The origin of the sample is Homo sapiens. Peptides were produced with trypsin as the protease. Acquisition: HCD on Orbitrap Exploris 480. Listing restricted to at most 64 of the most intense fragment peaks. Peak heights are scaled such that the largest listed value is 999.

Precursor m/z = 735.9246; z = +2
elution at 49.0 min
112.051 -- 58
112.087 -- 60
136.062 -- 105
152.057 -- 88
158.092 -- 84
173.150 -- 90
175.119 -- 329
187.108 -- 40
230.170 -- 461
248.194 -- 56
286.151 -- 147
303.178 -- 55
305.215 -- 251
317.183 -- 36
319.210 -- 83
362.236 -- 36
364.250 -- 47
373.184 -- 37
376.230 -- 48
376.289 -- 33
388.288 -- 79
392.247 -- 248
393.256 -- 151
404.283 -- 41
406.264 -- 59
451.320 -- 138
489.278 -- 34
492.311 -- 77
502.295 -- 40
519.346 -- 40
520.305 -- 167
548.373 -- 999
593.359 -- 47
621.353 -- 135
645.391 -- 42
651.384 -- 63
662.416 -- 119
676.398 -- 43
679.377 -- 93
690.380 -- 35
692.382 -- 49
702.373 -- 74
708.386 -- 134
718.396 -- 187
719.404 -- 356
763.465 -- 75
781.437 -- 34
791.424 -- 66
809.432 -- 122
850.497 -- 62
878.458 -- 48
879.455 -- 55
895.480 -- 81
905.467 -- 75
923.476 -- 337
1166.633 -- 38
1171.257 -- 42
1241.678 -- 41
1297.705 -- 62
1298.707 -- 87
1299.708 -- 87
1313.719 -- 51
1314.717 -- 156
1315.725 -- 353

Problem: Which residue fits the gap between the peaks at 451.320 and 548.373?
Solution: A gap of 97.053 fits proline (P), residue mass 97.053.

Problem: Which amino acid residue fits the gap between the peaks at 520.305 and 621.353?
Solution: The separation is 101.048, consistent with threonine (T) at residue mass 101.048.

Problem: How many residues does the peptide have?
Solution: Residues: 8.

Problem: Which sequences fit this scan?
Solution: (tmtpro)-SQTSTNPK(tmtpro) (0.99)

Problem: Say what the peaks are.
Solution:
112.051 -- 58 ?
112.087 -- 60 ?
136.062 -- 105 ?
152.057 -- 88 ?
158.092 -- 84 ?
173.150 -- 90 ?
175.119 -- 329 ?
187.108 -- 40 ?
230.170 -- 461 ?
248.194 -- 56 ?
286.151 -- 147 ?
303.178 -- 55 ?
305.215 -- 251 tag ion
317.183 -- 36 ?
319.210 -- 83 ?
362.236 -- 36 ?
364.250 -- 47 a1
373.184 -- 37 ?
376.230 -- 48 ?
376.289 -- 33 ?
388.288 -- 79 ?
392.247 -- 248 b1
393.256 -- 151 ?
404.283 -- 41 ?
406.264 -- 59 ?
451.320 -- 138 y1
489.278 -- 34 ?
492.311 -- 77 a2
502.295 -- 40 b2-H2O
519.346 -- 40 ?
520.305 -- 167 b2
548.373 -- 999 y2
593.359 -- 47 a3
621.353 -- 135 b3
645.391 -- 42 y3-NH3
651.384 -- 63 ?
662.416 -- 119 y3
676.398 -- 43 ?
679.377 -- 93 ?
690.380 -- 35 b4-H2O
692.382 -- 49 ?
702.373 -- 74 ?
708.386 -- 134 b4
718.396 -- 187 ?
719.404 -- 356 ?
763.465 -- 75 y4
781.437 -- 34 a5
791.424 -- 66 b5-H2O
809.432 -- 122 b5
850.497 -- 62 y5
878.458 -- 48 ?
879.455 -- 55 ?
895.480 -- 81 a6
905.467 -- 75 b6-H2O
923.476 -- 337 b6
1166.633 -- 38 ?
1171.257 -- 42 ?
1241.678 -- 41 ?
1297.705 -- 62 ?
1298.707 -- 87 ?
1299.708 -- 87 ?
1313.719 -- 51 ?
1314.717 -- 156 ?
1315.725 -- 353 ?

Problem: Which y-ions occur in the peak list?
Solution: y1, y2, y3, y4 and y5.